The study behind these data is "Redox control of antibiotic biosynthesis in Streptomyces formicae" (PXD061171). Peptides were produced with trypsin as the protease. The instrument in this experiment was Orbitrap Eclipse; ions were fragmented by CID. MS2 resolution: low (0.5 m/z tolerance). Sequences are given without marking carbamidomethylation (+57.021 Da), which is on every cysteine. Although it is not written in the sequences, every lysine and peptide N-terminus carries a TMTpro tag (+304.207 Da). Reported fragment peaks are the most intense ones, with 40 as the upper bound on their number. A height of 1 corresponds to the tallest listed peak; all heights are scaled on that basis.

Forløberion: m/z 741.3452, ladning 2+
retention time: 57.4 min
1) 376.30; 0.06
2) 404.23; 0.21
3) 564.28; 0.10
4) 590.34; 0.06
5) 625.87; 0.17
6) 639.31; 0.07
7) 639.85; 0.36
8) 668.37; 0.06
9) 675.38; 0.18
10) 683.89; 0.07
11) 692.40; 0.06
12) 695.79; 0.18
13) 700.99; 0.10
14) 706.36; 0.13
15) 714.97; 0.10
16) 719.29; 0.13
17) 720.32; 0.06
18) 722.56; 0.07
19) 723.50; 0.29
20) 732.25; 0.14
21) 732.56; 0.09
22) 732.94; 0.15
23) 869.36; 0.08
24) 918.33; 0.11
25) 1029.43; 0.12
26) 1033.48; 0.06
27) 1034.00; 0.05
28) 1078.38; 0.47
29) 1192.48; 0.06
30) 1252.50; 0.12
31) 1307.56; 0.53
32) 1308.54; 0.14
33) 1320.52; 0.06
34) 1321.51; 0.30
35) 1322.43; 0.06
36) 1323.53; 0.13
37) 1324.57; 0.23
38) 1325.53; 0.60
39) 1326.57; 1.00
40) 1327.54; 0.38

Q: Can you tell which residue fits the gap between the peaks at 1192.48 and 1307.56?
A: The peaks are 115.08 apart, matching aspartate (D) with residue mass 115.03.

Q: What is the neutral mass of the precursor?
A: Subtract 1.00728 from the m/z and multiply the result by 2: 1480.676 Da.

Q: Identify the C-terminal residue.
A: Arginine, R.

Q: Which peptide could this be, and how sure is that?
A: VCGTFCYDR
Confidence in the match: confident
Competing matches: none in contention

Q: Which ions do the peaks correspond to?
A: 376.30 a1, 404.23 b1, 564.28 b2, 732.25 parent-H2O++, 869.36 b5, 918.33 y7, 1029.43 b6, 1078.38 y8, 1192.48 b7, 1307.56 b8, 1308.54 b8 13C

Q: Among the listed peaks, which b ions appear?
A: b1, b2, b5, b6, b7 and b8.

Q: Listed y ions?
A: y7 and y8.

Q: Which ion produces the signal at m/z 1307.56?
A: The identity of the m/z 1307.56 peak is b8: the first 8 residues (VCGTFCYD), charge 1+.

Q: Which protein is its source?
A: Succinate dehydrogenase flavoprotein subunit (KY5_5206c, A0A291QFH3), residues 189 to 197.